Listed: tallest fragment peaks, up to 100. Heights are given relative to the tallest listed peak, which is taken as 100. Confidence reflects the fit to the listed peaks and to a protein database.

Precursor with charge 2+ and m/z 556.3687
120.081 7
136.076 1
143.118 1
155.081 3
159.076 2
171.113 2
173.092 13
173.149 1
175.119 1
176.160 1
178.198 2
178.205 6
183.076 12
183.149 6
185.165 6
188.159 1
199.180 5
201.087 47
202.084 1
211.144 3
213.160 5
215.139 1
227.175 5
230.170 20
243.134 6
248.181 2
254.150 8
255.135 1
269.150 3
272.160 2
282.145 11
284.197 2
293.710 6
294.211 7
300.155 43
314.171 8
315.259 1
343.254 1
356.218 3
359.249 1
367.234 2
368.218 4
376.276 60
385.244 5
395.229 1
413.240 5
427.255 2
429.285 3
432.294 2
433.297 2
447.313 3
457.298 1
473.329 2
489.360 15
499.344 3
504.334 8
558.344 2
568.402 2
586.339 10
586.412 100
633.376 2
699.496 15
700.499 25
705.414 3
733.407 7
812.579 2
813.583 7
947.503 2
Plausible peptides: {"EAVILPIK[TMT6plex]": 0.99}
Precursor mass error: +1.2 ppm
Explained intensity: 71%
Cleavages seen: 6 of 7
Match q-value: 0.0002
Measured neutral mass: 1110.723 Da
Residues whose order the peaks leave open: E1-A2
Fragment assignments: y1 (376.276) | y2 (489.360) | y3 (586.412) | y4 (699.496) | y5 (812.579) | b2 (201.087) | b3 (300.155) | b4 (413.240) | y1-17 (359.249) | y3-18 (568.402) | b2-18 (183.076) | b3-18 (282.145) | b4-18 (395.229) | a2 (173.092) | a3 (272.160) | a4 (385.244) | internal AV-28 (143.118) | internal AV (171.113) | internal LP-28 (183.149) | internal VI-28 (185.165) | internal IL-28 (199.180) | internal LP (211.144) | internal VI (213.160) | internal IL (227.175) | internal AVI (284.197) | cleaved tag (230.170)

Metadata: Sample from Mus musculus. Proteins were digested with trypsin. Run on Orbitrap Fusion Lumos, fragmented with HCD.